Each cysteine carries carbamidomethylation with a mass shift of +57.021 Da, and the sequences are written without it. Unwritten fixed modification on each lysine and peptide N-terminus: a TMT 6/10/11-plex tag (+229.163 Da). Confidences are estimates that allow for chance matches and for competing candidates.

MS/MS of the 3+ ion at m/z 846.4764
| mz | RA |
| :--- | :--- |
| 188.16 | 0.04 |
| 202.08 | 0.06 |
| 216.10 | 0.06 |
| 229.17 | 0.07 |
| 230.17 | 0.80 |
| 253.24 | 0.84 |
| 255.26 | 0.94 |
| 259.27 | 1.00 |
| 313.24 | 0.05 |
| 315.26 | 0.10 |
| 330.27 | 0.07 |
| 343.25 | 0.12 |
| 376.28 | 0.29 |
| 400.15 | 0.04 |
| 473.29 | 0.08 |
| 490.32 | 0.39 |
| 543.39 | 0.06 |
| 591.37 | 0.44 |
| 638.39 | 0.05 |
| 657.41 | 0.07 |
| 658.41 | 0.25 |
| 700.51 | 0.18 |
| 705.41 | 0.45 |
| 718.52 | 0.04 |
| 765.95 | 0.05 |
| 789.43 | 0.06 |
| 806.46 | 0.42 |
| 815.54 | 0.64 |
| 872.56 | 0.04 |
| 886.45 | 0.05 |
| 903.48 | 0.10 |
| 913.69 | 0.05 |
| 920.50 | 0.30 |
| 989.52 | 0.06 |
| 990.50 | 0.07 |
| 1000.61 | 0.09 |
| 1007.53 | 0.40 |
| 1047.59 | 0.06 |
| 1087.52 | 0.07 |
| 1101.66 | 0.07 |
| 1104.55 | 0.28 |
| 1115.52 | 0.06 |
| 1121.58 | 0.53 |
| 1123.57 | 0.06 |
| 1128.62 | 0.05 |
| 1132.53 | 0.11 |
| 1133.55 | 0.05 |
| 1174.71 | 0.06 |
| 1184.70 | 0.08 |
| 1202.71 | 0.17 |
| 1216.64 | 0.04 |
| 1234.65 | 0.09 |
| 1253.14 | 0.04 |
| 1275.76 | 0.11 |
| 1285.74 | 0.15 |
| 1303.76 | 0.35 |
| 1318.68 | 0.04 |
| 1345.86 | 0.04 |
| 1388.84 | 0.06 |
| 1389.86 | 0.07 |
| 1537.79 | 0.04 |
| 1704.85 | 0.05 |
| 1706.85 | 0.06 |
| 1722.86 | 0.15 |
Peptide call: LKN(deam)GQTTTINSNTNTNK
Confidence: 0.99
Alternative assignments: n/a
Modifications: deamidation on N3
Molecular formula: C98[13C]12H188N27[15N]3O37
Theoretical neutral mass: 2536.4065 Da
Precursor mass error: +0.3 ppm
Matched intensity: 61%
Backbone bonds with an ion: 16 of 16
From protein: Hemicentin (MGAL_10B039176, A0A8B6HCL2)
Protein positions: 2981-2997
Observed mass: 2536.407 Da
Order taken from the database: none
Fragment ions: 230.17 = whole tag | 815.54 = b3 | 1121.58 = y8 | 705.41 = y4 | 591.37 = y3 | 806.46 = y5 | 1007.53 = y7 | 490.32 = y2 | 1303.76 = b8 | 920.50 = y6 | 376.28 = y1 | 1104.55 = y8-NH3 | 700.51 = b2 | 1202.71 = b7 | 1285.74 = b8-H2O | 343.25 = b1 | 1275.76 = a8 | 315.26 = a1 | 903.48 = y6-NH3 | 1000.61 = b5 | 1234.65 = y9 | 1184.70 = b7-H2O | 473.29 = y2-NH3 | 1101.66 = b6 | 990.50 = y7-NH3 | 789.43 = y5-NH3 | 202.08 = int(NS) | 989.52 = y7-H2O | 216.10 = int(NT) | 765.95 = b10^2+ | 1318.68 = y10-NH3 | 872.56 = b4 | 1537.79 = y12 | 1216.64 = y9-H2O

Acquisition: The sample was prepared from Mytilus galloprovincialis. Sample details: run type: fraction series; material: gills; mixed conditions: control, solvent control (acetone) and TDCPP 10 µg/L at 7 and 28 days; extract: high pH reversed-phase peptide fraction; fraction: fraction 6. Protease for the digest: trypsin. Note that the instrument was LTQ Orbitrap Elite.